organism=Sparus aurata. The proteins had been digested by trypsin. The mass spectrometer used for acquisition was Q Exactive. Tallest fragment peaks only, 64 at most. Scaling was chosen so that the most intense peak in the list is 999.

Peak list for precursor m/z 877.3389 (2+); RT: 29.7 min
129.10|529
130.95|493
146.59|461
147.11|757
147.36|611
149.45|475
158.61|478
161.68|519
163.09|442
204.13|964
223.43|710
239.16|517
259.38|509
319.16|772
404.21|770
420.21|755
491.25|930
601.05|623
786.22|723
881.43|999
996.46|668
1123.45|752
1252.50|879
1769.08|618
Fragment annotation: y_1 +K at 147.11 | y_4 +AGE at 404.21 | y_5 +S at 491.25 | y_10 at 1123.45 | y_11 +E at 1252.50 | y_1-H2O at 129.10
Best candidate: AEDGEEDDC[Carbamidomethyl]ELSAGEK (fairly high, 90%)
Elemental formula: C67H104N18O35S | Calculated mass: 1752.6632 Da | Error: +0.0 ppm | Intensity explained: 29% | Cleavages seen: 5 of 15 | Measured neutral mass: 1752.663 Da